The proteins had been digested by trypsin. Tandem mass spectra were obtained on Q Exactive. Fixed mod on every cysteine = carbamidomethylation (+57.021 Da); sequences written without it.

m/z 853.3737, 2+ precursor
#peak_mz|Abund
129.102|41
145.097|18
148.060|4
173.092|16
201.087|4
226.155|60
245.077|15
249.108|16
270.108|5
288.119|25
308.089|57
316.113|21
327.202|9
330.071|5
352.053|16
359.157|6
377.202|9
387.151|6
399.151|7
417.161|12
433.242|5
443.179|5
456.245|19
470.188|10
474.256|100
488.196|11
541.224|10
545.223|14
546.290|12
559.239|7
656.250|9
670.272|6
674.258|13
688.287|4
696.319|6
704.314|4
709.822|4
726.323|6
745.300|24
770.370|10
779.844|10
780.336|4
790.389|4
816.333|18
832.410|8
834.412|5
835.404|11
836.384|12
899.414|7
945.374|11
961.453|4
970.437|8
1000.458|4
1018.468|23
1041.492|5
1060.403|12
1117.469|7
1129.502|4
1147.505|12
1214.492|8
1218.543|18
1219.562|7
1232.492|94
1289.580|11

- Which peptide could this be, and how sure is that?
  TADEAAEGEKDDPKTE [0.99]

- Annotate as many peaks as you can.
  148.060 → y1+
249.108 → y2+
377.202 → y3+
474.256 → y4+
704.314 → y6+
832.410 → y7+
961.453 → y8+
1018.468 → y9+
1147.505 → y10+
1218.543 → y11+
1289.580 → y12+
709.822 → y13++
173.092 → b2+
288.119 → b3+
417.161 → b4+
488.196 → b5+
559.239 → b6+
688.287 → b7+
745.300 → b8+
1117.469 → b11+
1232.492 → b12+
779.844 → b15++
456.245 → y4-H2O+
1000.458 → y9-H2O+
1129.502 → y10-H2O+
270.108 → b3-H2O+
399.151 → b4-H2O+
470.188 → b5-H2O+
541.224 → b6-H2O+
670.272 → b7-H2O+
1214.492 → b12-H2O+
145.097 → a2+
201.087 → int EA
226.155 → int PK
245.077 → int DE
316.113 → int ADE
327.202 → int PKT
359.157 → int KDD
387.151 → int ADEA

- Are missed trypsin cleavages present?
  2 found, after K10 and K14.

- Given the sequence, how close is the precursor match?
  By calculation the m/z is 853.3736, which means an error of +0.1 ppm.

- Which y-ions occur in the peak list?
  y1, y2, y3, y4, y6, y7, y8, y9, y10, y11, y12 and y13.

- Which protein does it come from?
  High mobility group nucleosomal binding domain 7 isoform X1 (hmgn7, E9QI01), residues 92 to 107.